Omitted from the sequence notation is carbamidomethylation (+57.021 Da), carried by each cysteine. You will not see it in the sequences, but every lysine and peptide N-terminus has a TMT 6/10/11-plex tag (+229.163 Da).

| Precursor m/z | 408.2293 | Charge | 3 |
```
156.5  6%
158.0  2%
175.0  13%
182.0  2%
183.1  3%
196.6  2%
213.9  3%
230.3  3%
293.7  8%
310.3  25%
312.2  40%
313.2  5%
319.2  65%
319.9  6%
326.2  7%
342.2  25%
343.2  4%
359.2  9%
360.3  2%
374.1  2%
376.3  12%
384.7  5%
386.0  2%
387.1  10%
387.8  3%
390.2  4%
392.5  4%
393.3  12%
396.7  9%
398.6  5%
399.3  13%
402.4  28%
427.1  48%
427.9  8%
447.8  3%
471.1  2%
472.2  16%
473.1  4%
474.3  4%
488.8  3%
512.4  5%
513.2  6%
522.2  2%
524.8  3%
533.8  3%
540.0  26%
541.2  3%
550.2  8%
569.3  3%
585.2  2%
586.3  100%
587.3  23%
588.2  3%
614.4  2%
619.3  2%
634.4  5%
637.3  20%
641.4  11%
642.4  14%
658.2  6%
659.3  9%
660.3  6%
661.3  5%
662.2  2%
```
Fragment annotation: y1 = 175.0, y5-H2O++ = 310.3, y2 = 312.2, y5++ = 319.2, b4++ = 342.2, b1 = 359.2, b1 isotope = 360.3, y6++ = 376.3, b5++ = 398.6, precursor-H2O+++ = 402.4, y3 = 427.1, b2 = 472.2, b2 isotope = 473.1, b7++ = 524.8, b3-NH3 = 569.3, b3 = 586.3, b3 isotope = 587.3, y5 = 637.3
Shortlist:
  ELNPLDHR (prob. 0.99)
Modifications: only the fixed ones
Elemental formula: C50[13C]4H88N15[15N]O16
Theoretical neutral mass: 1221.6669 Da
Precursor mass error: -0.7 ppm
Bonds covered: 7 of 7
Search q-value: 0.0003
Neutral mass: 1221.666 Da
Peptide ends: one end was not made by the enzyme
Residues the ladder does not order: none

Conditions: The sample originates from Homo sapiens. Sample details: material: bronchoalveolar lavage fluid supernatant; mixed groups: active TB pretreatment and end of treatment in one TMT set; extract: albumin and IgG depleted, C18 StageTip fractionated peptides; fraction: fraction 3. The protein sample was treated with trypsin for digestion. Mass spectrometer Orbitrap Fusion Lumos, fragmentation CID. Low-resolution MS/MS; allow 0.5 m/z on fragment masses.